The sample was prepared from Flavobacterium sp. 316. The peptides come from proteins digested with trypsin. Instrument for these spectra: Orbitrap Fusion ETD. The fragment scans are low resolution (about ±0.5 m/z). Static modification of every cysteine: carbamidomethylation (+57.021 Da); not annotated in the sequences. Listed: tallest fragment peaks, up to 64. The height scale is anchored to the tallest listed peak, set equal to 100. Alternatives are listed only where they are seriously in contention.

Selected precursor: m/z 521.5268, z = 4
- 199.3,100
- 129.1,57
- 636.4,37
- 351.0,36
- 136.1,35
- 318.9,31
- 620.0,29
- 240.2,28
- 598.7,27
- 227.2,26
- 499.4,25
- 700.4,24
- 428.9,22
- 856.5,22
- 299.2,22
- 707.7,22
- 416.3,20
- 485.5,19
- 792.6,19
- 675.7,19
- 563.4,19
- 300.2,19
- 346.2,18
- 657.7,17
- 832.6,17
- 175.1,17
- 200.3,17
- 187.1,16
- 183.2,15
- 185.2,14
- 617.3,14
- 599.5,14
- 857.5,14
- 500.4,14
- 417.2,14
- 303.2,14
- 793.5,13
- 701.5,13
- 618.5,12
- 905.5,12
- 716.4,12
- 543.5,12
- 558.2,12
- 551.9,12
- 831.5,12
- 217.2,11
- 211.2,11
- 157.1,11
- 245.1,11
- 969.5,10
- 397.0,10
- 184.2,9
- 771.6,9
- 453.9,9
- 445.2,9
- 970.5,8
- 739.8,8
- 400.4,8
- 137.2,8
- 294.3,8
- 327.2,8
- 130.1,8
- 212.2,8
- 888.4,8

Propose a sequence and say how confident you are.
ILADEKTDEVLGVHM(ox)IGAR
Certainty: 99%
Close rivals: -

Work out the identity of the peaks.
175.1 y1+, 303.2 y3+, 416.3 y4+, 563.4 y5+, 700.4 y6+, 351.0 y6++, 856.5 y8+, 428.9 y8++, 969.5 y9+, 485.5 y9++, 707.7 y13++, 771.6 y14++, 227.2 b2+, 157.1 y1-H2O+, 499.4 b9-H2O++, 199.3 a2+, 701.5 y6+ M+1, 857.5 y8+ M+1

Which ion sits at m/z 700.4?
At m/z 700.4 the ion is y6+, which denotes the last 6 residues (HMIGAR), charge 1+.